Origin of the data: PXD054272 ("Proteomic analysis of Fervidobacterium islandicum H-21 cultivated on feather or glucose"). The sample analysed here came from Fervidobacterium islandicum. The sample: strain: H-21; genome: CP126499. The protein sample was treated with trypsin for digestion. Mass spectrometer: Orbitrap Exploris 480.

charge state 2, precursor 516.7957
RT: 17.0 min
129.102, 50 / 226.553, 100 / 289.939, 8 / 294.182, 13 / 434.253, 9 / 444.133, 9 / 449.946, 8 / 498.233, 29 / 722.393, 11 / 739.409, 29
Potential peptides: {"RPEDIKKF": "strong, 90%"}
Chemical formula: C47H77N13O13 | Precursor error: +0.5 ppm | Intensity explained: 34% | Bonds covered: 3 of 7 | From protein: Nucleotide-binding protein (NA23_10025, A0AAI8CLE2) | Position in protein: 189-196 | Order taken from the database: R1-D4, I5-K6
Interpreted peaks: y2 294.182, b7(2+) 434.253, b4 498.233, b6-NH3 722.393, b6 739.409